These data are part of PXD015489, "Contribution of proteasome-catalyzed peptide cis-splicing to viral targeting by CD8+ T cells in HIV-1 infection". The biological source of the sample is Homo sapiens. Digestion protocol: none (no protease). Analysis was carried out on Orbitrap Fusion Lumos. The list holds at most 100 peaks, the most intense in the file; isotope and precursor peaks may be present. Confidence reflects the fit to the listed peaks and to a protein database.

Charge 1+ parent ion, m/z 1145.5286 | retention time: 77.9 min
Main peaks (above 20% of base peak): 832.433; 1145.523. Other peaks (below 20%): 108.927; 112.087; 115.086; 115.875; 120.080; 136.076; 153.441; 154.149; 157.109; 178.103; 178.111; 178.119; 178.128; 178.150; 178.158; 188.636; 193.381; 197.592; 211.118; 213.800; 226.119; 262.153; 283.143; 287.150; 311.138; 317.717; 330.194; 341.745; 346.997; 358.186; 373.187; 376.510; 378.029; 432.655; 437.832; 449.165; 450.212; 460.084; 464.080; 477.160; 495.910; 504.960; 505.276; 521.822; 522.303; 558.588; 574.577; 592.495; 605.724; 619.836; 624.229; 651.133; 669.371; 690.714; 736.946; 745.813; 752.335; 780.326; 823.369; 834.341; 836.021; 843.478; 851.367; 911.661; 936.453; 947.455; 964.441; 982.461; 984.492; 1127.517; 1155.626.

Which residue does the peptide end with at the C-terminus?
It is tyrosine (Y).

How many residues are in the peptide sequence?
9 residues.

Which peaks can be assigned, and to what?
[(522.30, "y4"), (669.37, "y5 +F"), (832.43, "y6 +Y"), (947.46, "y7 +D"), (477.16, "b4"), (624.23, "b5 +F"), (780.33, "b6 +R"), (851.37, "b7 +A"), (964.44, "b8 +L"), (505.28, "y4-NH3"), (834.34, "b7-NH3"), (449.17, "a4"), (752.34, "a6"), (823.37, "a7"), (936.45, "a8"), (1127.52, "p-H2O"), (1145.52, "p"), (283.14, "int. YF-CO"), (311.14, "int. YF"), (112.09, "imm. R-NH3"), (120.08, "imm. F"), (136.08, "imm. Y")]

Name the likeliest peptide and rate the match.
(-17.03)-QSDYFRALY
Est. probability: 99%